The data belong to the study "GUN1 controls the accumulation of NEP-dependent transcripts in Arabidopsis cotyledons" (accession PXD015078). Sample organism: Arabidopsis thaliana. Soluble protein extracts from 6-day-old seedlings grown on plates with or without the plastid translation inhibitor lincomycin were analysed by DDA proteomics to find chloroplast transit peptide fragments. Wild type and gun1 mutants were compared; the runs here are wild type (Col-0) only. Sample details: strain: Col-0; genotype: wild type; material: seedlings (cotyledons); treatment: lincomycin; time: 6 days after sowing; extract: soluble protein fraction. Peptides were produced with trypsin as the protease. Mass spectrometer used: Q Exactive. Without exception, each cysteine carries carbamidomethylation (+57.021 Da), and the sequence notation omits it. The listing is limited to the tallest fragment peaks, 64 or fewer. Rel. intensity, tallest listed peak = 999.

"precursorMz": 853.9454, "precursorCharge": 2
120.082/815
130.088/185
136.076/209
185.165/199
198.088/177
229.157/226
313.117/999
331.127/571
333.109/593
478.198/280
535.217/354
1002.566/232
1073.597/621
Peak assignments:
y8: 1002.566
y9: 1073.597
b4: 331.127
b5: 478.198
b6: 535.217
y1-NH3: 130.088
b4-H2O: 313.117
Imm-F: 120.082
Best candidate: [Formyl]-SGTGFGVATLVEWVQK
Match confidence: 0.40
Measured neutral mass: 1705.876 Da